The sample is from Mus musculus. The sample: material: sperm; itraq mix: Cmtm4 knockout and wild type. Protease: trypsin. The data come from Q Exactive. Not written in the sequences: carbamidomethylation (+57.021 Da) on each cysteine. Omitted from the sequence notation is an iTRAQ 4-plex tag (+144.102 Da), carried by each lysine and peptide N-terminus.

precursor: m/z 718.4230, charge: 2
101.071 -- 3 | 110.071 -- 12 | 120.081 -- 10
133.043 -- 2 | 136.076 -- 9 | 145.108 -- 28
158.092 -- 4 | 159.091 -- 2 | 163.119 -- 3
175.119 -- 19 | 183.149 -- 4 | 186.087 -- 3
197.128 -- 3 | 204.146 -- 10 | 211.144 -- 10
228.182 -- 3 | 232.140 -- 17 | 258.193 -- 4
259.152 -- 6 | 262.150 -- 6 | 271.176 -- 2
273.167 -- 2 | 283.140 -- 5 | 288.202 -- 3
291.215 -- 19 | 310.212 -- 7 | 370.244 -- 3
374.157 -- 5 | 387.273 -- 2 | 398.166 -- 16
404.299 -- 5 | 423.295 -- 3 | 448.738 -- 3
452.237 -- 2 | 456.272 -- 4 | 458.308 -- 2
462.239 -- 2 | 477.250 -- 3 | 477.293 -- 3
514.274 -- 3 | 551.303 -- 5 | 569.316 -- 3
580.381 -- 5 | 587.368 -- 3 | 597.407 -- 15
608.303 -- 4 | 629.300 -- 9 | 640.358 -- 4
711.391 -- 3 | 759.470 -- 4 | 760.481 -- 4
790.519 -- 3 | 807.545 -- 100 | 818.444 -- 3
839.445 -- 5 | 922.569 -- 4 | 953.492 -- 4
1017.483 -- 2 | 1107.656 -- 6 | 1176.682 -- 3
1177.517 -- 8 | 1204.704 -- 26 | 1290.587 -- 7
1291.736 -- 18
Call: SPGQDPIPIVLR (confidence 0.99)
Modifications: only the fixed ones
Formula: C62[13C]3H110N17[15N]O18
Protein match: Rho GTPase-activating protein 1 (Arhgap1, Q5FWK3)
Position in protein: 253-264
Species: Mus musculus
Peak identities: 101.071 (immonium Q); 145.108 (cleaved tag); 158.092 (y1-NH3); 175.119 (y1); 183.149 (internal-PI-CO); 186.087 (internal-GQ); 204.146 (a1); 211.144 (internal-PI); 232.140 (b1); 271.176 (y2-NH3); 283.140 (internal-PGQ); 288.202 (y2); 310.212 (internal-PIV); 370.244 (y3-NH3); 387.273 (y3); 398.166 (internal-PGQD); 423.295 (internal-IPIV); 514.274 (b4); 580.381 (y5-NH3); 597.407 (y5); 608.303 (internal-PGQDPI); 629.300 (b5); 790.519 (y7-NH3); 807.545 (y7); 839.445 (b7); 922.569 (y8); 1107.656 (y10); 1204.704 (y11)